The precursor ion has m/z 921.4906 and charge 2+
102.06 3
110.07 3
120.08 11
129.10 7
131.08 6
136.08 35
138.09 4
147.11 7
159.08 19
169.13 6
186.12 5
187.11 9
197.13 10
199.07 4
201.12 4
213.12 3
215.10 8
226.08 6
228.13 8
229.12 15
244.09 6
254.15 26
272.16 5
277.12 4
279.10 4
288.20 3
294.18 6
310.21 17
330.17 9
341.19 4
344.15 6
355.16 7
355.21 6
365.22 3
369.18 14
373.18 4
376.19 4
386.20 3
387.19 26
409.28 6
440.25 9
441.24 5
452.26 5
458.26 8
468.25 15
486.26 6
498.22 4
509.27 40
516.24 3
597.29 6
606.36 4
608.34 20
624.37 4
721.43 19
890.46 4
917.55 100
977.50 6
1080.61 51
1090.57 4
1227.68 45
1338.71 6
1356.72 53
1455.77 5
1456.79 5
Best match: GTLN(deam)VEFYPVLVGSAFK 98%
Modified residues: deamidation on N4
Calculated mass: 1840.9611 Da
Precursor error: +3.0 ppm
Intensity explained: 84%
Backbone bonds with an ion: 14 of 16
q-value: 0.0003
Order not shown by the fragments: G1-T2, P9-V10
Ions assigned: 102.06 is immonium E | 120.08 is immonium F | 129.10 is y1-H2O | 131.08 is a2 | 136.08 is immonium Y | 147.11 is y1 | 159.08 is b2 | 169.13 is int PV-CO | 187.11 is int N(deam)V-CO | 197.13 is int PV | 201.12 is int LN(deam)-CO | 215.10 is int N(deam)V | 229.12 is int LN(deam) | 254.15 is b3-H2O | 272.16 is b3 | 277.12 is int EF | 294.18 is y2 | 310.21 is int PVL | 330.17 is int TLN(deam) | 344.15 is int N(deam)VE | 365.22 is y3 | 369.18 is b4-H2O | 376.19 is int VEF | 387.19 is b4 | 409.28 is int PVLV | 452.26 is y4 | 458.26 is a5 | 468.25 is b5-H2O | 486.26 is b5 | 509.27 is y5 | 597.29 is b6-H2O | 608.34 is y6 | 721.43 is y7 | 917.55 is y9 | 1080.61 is y10 | 1227.68 is y11 | 1338.71 is y12-H2O | 1356.72 is y12

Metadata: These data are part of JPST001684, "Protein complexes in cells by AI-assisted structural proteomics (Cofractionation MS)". Organism(s): Bacillus subtilis subsp. subtilis str. 168. Experimental condition: strain: 168. Digestion of the proteins employed trypsin. Acquired on Q Exactive.